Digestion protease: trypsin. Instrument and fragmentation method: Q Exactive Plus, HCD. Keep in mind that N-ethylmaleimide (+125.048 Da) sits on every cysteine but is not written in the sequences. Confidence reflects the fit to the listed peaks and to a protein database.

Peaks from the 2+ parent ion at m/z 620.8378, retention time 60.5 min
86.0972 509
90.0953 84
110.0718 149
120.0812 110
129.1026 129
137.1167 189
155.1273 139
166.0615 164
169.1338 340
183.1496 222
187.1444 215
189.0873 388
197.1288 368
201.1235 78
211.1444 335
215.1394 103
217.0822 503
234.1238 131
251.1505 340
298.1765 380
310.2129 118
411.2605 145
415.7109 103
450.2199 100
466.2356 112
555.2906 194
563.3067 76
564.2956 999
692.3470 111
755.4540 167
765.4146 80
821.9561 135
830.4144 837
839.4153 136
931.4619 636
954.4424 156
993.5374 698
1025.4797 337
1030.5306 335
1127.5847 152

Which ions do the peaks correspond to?
155.1273 y1+; 830.4144 y7+; 415.7109 y7++; 931.4619 y8+; 466.2356 y8++; 1030.5306 y9+; 1127.5847 y10+; 564.2956 y10++; 211.1444 b2+; 310.2129 b3+; 411.2605 b4+; 137.1167 y1-H2O+; 555.2906 y10-H2O++; 183.1496 a2+; 169.1338 PV-CO internal; 189.0873 SE-CO internal; 197.1288 PV internal; 201.1235 VT internal; 217.0822 SE internal; 298.1765 PVT internal; 86.0972 immonium L/I; 120.0812 immonium F

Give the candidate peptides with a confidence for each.
IPVTPSESFQK[Label:13C(6)15N(2)]
Posterior probability: 99%